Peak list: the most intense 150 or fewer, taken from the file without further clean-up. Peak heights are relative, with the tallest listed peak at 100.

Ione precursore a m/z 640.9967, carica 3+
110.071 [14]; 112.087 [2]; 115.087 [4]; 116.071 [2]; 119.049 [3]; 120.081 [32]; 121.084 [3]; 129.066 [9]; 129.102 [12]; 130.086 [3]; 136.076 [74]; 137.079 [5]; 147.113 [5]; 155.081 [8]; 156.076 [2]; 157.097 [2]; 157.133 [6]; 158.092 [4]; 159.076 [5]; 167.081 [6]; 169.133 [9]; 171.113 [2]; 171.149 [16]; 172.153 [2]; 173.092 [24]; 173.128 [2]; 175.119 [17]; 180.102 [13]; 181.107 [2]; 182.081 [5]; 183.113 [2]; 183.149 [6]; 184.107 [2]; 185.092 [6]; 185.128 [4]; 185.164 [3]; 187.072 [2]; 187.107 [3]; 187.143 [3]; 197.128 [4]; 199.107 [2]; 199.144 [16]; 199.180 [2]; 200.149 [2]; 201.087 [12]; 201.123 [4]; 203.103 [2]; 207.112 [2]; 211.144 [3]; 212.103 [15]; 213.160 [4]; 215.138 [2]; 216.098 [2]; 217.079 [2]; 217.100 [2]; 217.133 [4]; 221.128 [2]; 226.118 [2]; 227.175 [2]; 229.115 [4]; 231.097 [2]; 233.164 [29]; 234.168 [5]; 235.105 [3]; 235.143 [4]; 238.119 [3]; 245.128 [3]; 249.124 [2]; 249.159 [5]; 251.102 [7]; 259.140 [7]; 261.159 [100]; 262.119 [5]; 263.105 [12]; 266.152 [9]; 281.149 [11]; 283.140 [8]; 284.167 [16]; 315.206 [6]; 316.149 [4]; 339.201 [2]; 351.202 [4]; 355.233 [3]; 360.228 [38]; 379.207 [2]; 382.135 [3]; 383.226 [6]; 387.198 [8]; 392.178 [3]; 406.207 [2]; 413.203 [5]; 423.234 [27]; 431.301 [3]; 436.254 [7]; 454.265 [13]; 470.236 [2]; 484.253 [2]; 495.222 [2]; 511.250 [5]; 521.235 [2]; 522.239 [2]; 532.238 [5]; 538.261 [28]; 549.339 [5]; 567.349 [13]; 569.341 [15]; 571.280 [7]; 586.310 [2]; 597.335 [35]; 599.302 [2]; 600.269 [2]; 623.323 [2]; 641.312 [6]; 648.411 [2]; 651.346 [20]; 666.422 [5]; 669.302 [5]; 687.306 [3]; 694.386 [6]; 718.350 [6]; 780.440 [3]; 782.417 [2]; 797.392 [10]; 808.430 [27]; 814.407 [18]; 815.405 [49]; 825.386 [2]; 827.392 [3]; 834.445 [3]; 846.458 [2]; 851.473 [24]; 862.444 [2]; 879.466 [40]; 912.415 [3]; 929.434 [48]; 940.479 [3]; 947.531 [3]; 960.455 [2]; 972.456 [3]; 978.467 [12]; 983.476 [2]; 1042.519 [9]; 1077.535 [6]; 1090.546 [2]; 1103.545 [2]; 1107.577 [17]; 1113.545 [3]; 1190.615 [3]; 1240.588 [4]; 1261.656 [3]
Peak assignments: imm R-NH3 = 112.087; imm F = 120.081; imm F iso1 = 121.084; imm Y = 136.076; imm Y iso1 = 137.079; y1-NH3 = 158.092; y1 = 175.119; a2 = 203.103; b2 = 231.097; y2-NH3 = 259.140; int(PNA) = 283.140; b3 = 387.198; int(LDY) = 392.178; y3-NH3 = 406.207; y3 = 423.234; b4 = 484.253; int(PNALD) = 511.250; y4-NH3 = 521.235; y4 = 538.261; a5 = 569.341; b5 = 597.335; y5 = 651.346; b6 = 694.386; a7 = 780.440; b7 = 808.430; y6 = 814.407; a8 = 851.473; b8-NH3 = 862.444; b8 = 879.466; y7-NH3 = 912.415; y7 = 929.434; y8 = 1042.519; b10-NH3 = 1090.546; b10 = 1107.577; y9 = 1113.545
Best candidate: TERPIPNALDYIDFTR, 0.99
Modified residues: none
Precursor error: -3.0 ppm
Backbone bonds with an ion: 13 of 15
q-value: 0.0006
Precursor neutral mass: 1919.968 Da
Residues the ladder does not order: T1-E2, F14-T15

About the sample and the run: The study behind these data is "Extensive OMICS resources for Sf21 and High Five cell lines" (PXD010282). Species listed for the study: Spodoptera frugiperda and Trichoplusia ni. Sample conditions: strain: Sf21; material: cells; extract: tryptic peptides, high pH reversed-phase prefractionated; method: MaxQuant Andromeda peak list, HCD FTMS. Proteolytic enzyme: trypsin. The software merged each recognised isotope cluster into one peak at charge 1.